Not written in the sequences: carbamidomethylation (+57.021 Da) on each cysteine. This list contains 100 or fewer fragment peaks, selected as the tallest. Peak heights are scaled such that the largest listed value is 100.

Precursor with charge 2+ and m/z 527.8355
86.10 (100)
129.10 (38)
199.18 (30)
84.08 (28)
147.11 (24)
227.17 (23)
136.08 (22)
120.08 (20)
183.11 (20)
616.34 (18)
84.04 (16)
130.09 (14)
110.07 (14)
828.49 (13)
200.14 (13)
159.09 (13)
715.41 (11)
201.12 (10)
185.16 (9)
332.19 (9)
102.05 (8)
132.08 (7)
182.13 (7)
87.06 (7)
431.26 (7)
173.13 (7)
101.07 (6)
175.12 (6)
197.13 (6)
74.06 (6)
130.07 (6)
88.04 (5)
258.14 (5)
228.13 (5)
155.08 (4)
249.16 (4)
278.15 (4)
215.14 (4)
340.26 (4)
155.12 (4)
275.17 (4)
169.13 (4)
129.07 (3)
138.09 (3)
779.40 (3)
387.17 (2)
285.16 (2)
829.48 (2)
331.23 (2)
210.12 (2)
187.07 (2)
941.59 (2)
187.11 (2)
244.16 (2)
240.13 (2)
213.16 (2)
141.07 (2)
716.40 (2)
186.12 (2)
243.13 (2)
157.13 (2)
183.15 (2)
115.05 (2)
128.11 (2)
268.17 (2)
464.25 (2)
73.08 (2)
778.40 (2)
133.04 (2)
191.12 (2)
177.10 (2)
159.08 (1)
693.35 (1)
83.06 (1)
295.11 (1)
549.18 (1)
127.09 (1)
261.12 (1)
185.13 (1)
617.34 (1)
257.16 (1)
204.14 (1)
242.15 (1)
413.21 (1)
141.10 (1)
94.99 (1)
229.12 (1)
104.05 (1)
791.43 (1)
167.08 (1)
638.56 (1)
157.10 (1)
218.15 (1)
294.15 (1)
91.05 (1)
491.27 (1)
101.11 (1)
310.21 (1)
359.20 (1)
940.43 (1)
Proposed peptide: ILLVGQVGAGK, 50%; else LLLVGQVGAGK, 50%
These differ only by I and L, which have the same mass.
Precursor neutral mass: 1053.656 Da
Fragment matches (best match): imm. Q-NH3 = 84.04, imm. K-NH3 = 84.08, imm. L/I = 86.10, imm. Q = 101.07, imm. K = 101.11, int. GA = 129.07, y1-H2O = 129.10, y1-NH3 = 130.09, y1 = 147.11, int. VG = 157.10, int. LV-CO = 185.16, y2-H2O = 186.12, y2-NH3 = 187.11, a2 = 199.18, int. QV-CO = 200.14, y2 = 204.14, int. LV = 213.16, b2 = 227.17, int. QV = 228.13, y3-H2O = 257.16, y3-NH3 = 258.14, y3 = 275.17, int. VGQ = 285.16, y4 = 332.19, b3 = 340.26, y5 = 431.26, y7 = 616.34, y8 = 715.41, y9 = 828.49

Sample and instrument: The sample originates from Mytilus edulis. Conditions of this sample: material: digestive gland mitochondria; extract: phosphoprotein enrichment; treatment: normoxic control. The protease used was trypsin. Acquired on Q Exactive.